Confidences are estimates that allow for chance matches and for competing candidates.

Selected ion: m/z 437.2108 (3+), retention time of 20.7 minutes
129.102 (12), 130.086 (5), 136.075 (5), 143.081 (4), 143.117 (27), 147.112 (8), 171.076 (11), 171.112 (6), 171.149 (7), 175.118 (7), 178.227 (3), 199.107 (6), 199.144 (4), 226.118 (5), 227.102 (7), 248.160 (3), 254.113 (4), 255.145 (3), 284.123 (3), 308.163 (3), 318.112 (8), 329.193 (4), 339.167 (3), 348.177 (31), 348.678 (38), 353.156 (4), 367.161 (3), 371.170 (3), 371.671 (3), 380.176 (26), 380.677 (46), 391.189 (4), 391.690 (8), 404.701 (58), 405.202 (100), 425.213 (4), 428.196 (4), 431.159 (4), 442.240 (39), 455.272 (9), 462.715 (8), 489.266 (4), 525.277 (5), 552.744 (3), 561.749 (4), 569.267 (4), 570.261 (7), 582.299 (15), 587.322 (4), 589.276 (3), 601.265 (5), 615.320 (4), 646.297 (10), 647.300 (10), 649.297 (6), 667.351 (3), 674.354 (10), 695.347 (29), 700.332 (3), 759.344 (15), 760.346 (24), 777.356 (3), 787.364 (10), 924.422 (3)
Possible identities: {"AVTNHSVYCSTK": "good"}
Molecular formula: C55H88N16O19S
Monoisotopic mass: 1308.6132 Da
Bond coverage: 7 of 11
Protein's organism: Homo sapiens
Labelled peaks: 143.117 is a2; 129.102 is y1-H2O; 787.364 is y7; 147.112 is y1; 462.715 is y8^2; 570.261 is y10^2; 171.112 is b2; 601.265 is y5; 130.086 is y1-NH3; 136.075 is imm(Y); 561.749 is y10-NH3^2; 248.160 is y2; 700.332 is y6; 924.422 is y8

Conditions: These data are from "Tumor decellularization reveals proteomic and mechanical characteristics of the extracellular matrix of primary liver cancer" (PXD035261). Derived from Homo sapiens. Digestion of the proteins employed trypsin. Run on Orbitrap Fusion Lumos, fragmented with HCD.